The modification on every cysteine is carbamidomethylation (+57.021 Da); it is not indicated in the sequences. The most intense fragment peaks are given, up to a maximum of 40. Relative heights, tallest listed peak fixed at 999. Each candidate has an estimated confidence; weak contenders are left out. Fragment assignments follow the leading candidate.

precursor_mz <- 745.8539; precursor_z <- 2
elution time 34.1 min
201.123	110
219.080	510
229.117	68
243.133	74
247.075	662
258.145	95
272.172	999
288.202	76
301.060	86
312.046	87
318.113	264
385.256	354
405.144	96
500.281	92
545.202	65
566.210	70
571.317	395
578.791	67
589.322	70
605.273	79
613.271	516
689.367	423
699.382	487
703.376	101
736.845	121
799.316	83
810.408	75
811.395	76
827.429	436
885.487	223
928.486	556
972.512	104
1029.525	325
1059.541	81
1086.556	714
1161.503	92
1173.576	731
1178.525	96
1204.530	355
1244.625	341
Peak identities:
- 272.172: y2
- 1173.576: y11
- 1086.556: y10
- 247.075: b2
- 928.486: y8
- 219.080: a2
- 699.382: y6
- 827.429: y7
- 571.317: y5
- 385.256: y3
- 1244.625: y12
- 1029.525: y9
- 318.113: b3
- 736.845: p-H2O++
- 201.123: int. DI-CO
- 405.144: b4
- 500.281: y4
- 810.408: y7-NH3
- 229.117: int. DI
- 578.791: y11-NH3++
- 545.202: b6-H2O
Candidate: DMASGTTQQADIPR - 99%
PTMs: none; Calculated mass: 1489.6831 Da; Intensity explained: 73%; Cleavages seen: 11 of 13; Measured neutral mass: 1489.693 Da

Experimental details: The sample comes from Homo sapiens. The sample: run type: fraction series; material: cell lysate tryptic digest; method: 2D SCX-RP UHPLC-MS/MS, short gradients; fraction: SCX 5 mM salt step. The spectra were recorded with HCD fragmentation.